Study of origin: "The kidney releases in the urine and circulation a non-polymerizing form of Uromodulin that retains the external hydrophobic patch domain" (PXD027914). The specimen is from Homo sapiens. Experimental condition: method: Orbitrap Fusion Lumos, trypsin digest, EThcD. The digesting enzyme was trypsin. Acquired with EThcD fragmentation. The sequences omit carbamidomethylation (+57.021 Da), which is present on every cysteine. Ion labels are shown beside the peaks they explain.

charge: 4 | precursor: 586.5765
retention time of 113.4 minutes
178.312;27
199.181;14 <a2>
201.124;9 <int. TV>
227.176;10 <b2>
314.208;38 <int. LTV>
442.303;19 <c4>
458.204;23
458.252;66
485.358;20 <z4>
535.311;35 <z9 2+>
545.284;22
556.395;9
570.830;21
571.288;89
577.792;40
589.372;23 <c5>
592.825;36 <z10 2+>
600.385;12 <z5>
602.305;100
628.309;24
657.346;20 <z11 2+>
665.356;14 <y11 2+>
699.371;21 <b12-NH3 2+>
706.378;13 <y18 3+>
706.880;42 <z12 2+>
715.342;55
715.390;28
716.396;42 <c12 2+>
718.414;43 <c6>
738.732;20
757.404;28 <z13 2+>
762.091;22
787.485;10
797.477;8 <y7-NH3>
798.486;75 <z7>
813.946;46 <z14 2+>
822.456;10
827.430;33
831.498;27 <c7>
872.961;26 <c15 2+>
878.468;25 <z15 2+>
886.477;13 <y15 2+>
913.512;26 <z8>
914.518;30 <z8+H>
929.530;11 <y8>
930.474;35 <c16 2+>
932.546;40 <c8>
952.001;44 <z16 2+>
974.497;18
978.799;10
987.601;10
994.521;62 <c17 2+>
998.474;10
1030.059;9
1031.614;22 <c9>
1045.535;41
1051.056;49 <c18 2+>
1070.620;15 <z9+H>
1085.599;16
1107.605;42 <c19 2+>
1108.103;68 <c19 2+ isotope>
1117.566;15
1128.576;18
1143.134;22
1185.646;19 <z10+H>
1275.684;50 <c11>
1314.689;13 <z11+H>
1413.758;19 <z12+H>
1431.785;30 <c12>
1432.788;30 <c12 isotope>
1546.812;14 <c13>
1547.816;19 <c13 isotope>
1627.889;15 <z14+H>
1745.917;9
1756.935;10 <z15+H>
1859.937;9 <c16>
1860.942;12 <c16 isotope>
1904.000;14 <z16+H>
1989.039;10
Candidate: LITPFELTVEDRDTPDKLLK
Conf.: 99%
Molecular formula: C106H175N25O34
Intensity explained: 63%
Bond coverage: 16 of 19
Species: Homo sapiens
Residues whose order the peaks leave open: T3-P4, T14-P15